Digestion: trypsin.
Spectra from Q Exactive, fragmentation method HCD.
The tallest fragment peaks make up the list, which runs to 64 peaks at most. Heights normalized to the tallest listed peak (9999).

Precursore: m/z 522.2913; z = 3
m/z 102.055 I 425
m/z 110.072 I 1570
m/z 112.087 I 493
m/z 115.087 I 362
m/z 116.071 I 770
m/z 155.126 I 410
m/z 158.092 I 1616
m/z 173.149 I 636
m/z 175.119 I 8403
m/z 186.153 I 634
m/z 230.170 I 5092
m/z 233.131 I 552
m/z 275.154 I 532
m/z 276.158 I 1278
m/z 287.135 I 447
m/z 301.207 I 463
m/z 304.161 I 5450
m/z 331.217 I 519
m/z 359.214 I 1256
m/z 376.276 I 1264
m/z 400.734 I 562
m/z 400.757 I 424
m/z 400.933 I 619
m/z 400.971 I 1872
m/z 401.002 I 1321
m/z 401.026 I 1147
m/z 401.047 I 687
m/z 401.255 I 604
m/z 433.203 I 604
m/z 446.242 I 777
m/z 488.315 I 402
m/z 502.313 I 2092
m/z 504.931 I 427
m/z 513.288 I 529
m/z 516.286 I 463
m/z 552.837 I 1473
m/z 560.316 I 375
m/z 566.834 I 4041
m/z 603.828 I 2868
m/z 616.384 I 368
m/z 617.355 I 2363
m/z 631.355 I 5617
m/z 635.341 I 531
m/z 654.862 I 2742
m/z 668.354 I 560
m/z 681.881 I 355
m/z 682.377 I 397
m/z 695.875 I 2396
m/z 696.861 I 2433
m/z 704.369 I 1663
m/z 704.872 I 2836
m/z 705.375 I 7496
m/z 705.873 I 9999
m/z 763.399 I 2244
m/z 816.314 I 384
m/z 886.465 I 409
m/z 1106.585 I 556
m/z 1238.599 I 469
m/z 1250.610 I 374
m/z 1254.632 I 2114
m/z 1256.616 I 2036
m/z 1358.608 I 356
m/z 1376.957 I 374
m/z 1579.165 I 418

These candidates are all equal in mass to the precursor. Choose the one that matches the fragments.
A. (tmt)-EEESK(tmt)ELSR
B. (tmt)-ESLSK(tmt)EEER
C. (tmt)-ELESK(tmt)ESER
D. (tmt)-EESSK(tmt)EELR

Option B, (tmt)-ESLSK(tmt)EEER. Match counts for b and y ions: 4 for A, 11 for B, 6 for C and 4 for D.

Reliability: 98%
Explained peaks: {"y1+": 175.119, "y2+": 304.161, "y3+": 433.203, "y7++": 560.316, "y8++": 603.828, "b1+": 359.214, "b2+": 446.242, "b5++": 502.313, "b6++": 566.834, "b7++": 631.355, "b8++": 695.875, "y1-NH3+": 158.092, "y2-NH3+": 287.135, "a1+": 331.217, "precursor-H2O+++": 516.286, "Imm-E": 102.055, "Imm-R-NH3": 112.087, "cleaved tag": 230.170}